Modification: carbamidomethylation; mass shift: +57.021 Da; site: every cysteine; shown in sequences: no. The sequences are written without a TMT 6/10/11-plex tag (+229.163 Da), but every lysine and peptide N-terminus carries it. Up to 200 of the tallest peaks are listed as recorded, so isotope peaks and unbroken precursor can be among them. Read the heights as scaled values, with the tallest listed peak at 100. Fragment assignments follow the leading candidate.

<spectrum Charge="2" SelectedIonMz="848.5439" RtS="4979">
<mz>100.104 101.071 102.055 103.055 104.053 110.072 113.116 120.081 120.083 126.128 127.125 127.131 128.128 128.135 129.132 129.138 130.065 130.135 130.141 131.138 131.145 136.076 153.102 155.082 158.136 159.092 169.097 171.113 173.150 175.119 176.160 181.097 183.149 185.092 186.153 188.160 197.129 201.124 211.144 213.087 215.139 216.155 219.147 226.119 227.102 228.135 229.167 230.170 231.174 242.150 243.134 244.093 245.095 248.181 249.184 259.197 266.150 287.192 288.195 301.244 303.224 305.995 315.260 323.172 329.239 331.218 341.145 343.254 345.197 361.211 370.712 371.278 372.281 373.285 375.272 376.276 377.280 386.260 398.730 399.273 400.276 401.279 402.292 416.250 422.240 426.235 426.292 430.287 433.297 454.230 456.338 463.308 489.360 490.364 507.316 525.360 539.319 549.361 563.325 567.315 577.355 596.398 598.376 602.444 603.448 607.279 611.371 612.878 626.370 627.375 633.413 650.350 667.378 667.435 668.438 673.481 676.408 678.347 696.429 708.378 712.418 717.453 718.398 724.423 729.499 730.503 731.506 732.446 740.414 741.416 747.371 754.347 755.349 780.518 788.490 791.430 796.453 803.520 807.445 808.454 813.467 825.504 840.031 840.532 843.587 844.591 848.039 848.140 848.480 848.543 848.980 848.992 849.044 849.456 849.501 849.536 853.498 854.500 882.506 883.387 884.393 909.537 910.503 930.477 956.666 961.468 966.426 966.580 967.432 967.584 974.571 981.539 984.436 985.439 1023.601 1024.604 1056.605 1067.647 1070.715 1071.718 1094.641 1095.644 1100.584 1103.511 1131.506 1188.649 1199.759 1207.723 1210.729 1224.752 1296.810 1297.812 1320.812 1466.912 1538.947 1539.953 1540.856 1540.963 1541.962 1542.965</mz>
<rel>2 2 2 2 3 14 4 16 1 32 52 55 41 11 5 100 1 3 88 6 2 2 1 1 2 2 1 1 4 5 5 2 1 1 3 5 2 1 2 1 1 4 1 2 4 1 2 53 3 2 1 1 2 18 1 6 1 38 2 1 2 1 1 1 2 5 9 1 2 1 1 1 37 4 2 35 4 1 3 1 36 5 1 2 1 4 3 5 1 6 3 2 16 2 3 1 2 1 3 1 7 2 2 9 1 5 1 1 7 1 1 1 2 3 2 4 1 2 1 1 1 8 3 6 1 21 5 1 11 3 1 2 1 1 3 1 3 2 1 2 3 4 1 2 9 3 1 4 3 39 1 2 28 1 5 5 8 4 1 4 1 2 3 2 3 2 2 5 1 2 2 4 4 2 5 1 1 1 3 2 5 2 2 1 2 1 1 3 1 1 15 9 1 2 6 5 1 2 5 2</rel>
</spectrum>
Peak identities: immonium E (102.055); tag reporter (126.128); tag reporter (127.125); tag reporter (127.131); tag reporter (128.128); tag reporter (128.135); tag reporter (129.132); tag reporter (129.138); tag reporter (130.135); tag reporter (130.141); tag reporter (131.138); tag reporter (131.145); internal IG (171.113); internal IP-CO (183.149); internal IP (211.144); internal PE (227.102); internal NL (228.135); tag ion (230.170); tag ion isotope (231.174); internal IGA (242.150); internal EN (244.093); a1 (259.197); b1 (287.192); b1 isotope (288.195); internal PEN (341.145); a2 (372.281); a2 isotope (373.285); y1 (376.276); y1 isotope (377.280); b2 (400.276); b2 isotope (401.279); internal IPEN (454.230); y2 (489.360); y2 isotope (490.364); internal PENLI (567.315); a4 (598.376); y3 (602.444); y3 isotope (603.448); b4 (626.370); b4 isotope (627.375); y4 (673.481); a5 (712.418); y5 (730.503); y5 isotope (731.506); b5 (740.414); b5 isotope (741.416); a6 (825.504); precursor-NH3^2 (840.031); y6 (843.587); y6 isotope (844.591); precursor^2 (848.543); precursor^2 isotope (849.044); b6 (853.498); b6 isotope (854.500); y7 (956.666); b7 (966.580); b7 isotope (967.584); b8 (1023.601); b8 isotope (1024.604); y8 (1070.715); y8 isotope (1071.718); b9 (1094.641); b9 isotope (1095.644); y9 (1199.759); b10 (1207.723); y10 (1296.810); y10 isotope (1297.812); b11 (1320.812)
Leading candidate: GIPENLIGALLK (0.99)
PTMs: only the fixed ones | Molecular formula: C73[13C]8H140N16[15N]2O20 | Precursor error: +1.9 ppm | Bond coverage: 11 of 11 | From protein: Succinyl-CoA:3-ketoacid coenzyme A transferase 1, mitochondrial (Oxct1, Q9D0K2) | Organism: Mus musculus | Precursor neutral mass: 1695.073 Da | Peptide ends: one end was not made by the enzyme

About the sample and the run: The sample was taken from Mus musculus. Sample conditions: strain: C57BL/6J; material: heart left ventricle. Proteolysis was carried out with trypsin. Acquired on Q Exactive with HCD.